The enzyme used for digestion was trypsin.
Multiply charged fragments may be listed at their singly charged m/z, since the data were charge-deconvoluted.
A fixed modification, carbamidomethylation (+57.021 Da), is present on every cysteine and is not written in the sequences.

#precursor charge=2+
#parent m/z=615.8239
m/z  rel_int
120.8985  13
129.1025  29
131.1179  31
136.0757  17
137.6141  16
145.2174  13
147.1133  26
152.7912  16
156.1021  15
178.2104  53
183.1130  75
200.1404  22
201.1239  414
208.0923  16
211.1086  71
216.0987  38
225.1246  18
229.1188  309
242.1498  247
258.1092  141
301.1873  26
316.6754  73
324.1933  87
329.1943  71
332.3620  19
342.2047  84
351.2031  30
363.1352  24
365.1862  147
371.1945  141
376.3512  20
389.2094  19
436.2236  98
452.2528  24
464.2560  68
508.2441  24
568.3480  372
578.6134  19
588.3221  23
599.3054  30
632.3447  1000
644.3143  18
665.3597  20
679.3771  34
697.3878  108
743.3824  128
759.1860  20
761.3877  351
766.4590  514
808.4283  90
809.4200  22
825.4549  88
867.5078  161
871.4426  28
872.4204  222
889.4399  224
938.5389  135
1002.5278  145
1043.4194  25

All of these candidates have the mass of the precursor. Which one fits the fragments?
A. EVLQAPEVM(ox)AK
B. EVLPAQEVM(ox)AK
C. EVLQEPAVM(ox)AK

Answer: C

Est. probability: 99%
Fragment ions:
y1 +K 147.1133
y3 +M(ox)A 365.1862
y4 +V 464.2560
y6 +PA 632.3447
y6++ 316.6754
y7 +E 761.3877
y8 +Q 889.4399
y9 +L 1002.5278
b2 +EV 229.1188
b3 +L 342.2047
b5 +QE 599.3054
y1-H2O 129.1025
y2-H2O 200.1404
y3-CH4SO 301.1873
y6-CH4SO 568.3480
y7-CH4SO 697.3878
y7-H2O 743.3824
y8-H2O 871.4426
y8-NH3 872.4204
y8-H2O++ 436.2236
y9-CH4SO 938.5389
b2-H2O 211.1086
b3-H2O 324.1933
b4-H2O 452.2528
a2 201.1239
LQ internal 242.1498
QE internal 258.1092
LQE internal 371.1945